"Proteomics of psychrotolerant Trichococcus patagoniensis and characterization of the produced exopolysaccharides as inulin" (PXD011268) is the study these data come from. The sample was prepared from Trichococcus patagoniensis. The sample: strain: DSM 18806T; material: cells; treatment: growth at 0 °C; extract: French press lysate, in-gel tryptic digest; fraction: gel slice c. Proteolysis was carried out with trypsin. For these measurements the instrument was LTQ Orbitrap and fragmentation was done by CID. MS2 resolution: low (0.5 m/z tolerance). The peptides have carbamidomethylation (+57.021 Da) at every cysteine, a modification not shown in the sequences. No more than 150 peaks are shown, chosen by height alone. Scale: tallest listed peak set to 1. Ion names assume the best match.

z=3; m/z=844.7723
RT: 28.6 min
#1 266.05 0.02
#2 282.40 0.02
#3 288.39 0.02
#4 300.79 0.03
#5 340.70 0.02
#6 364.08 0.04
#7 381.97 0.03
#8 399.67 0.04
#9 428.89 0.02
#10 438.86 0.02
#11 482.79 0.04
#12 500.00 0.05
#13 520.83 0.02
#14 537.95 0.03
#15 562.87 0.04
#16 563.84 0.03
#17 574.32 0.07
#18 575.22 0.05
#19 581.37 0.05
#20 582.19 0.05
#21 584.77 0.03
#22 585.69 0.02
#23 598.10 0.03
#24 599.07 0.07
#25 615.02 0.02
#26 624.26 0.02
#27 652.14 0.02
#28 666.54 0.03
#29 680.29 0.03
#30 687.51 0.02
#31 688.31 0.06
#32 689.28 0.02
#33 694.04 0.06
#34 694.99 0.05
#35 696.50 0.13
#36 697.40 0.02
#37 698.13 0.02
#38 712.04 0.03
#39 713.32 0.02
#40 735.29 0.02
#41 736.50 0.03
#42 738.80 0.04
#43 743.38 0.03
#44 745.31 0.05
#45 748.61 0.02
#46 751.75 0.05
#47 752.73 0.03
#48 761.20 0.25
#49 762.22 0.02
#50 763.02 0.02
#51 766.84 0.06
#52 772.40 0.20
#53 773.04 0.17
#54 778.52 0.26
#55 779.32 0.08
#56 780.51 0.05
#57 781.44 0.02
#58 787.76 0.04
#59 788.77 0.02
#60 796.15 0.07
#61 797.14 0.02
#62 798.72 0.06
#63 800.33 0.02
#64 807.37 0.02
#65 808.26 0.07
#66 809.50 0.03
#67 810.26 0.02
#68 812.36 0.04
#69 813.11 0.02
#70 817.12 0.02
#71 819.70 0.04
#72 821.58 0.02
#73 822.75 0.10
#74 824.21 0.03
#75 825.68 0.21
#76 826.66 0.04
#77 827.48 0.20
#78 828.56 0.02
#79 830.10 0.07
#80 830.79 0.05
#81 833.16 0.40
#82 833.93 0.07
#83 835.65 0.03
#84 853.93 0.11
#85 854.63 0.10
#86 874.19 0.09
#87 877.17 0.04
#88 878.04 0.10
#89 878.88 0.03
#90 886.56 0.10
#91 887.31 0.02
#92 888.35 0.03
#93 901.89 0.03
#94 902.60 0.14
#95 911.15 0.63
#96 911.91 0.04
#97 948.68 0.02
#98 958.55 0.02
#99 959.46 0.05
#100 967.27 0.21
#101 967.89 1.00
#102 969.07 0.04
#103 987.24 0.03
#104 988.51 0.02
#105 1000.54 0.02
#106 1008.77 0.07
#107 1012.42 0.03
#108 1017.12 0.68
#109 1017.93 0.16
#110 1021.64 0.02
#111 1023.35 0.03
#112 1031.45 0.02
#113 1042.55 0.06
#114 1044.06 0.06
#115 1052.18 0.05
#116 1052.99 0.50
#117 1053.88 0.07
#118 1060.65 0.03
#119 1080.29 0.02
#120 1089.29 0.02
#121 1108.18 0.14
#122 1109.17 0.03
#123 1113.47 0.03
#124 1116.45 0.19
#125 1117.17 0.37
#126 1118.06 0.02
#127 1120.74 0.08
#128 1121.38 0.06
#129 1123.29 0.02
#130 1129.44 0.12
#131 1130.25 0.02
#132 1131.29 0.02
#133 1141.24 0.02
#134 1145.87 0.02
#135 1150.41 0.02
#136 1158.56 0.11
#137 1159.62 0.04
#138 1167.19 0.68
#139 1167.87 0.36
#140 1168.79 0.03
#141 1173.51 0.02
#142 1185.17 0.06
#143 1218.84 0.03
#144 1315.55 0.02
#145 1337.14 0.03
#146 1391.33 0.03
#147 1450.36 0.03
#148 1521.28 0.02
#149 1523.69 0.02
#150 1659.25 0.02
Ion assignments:
  874.19 y8
  696.50 y13 2+
  825.68 y15 2+ +EE
  853.93 y16 2+ +G
  911.15 y17 2+ +N
  967.89 y18 2+ +L
  1017.12 y19 2+ +V
  1052.99 y20 2+ +A
  1116.45 y21 2+ +Q
  1167.19 y22 2+ +T
  778.52 y22 3+
  1012.42 b10
  886.56 b17 2+
  1129.44 b22 2+
  743.38 y7-H2O
  761.20 y14 2+ or y7
  1158.56 y22-NH3 2+ or y22-H2O 2+
Suggested sequence: AQTQAVLNGEEPVAHILPCGGDKK (firm)
Modifications: only the fixed ones
Chemical formula: C108H178N32O36S
Theoretical neutral mass: 2531.2802 Da
Error: +5.9 ppm
Explained intensity: 43%
Cleavages seen: 13 of 23
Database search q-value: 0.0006
Protein: Aspartate-semialdehyde dehydrogenase (asd, A0A2T5IRF1)
Organism: Trichococcus patagoniensis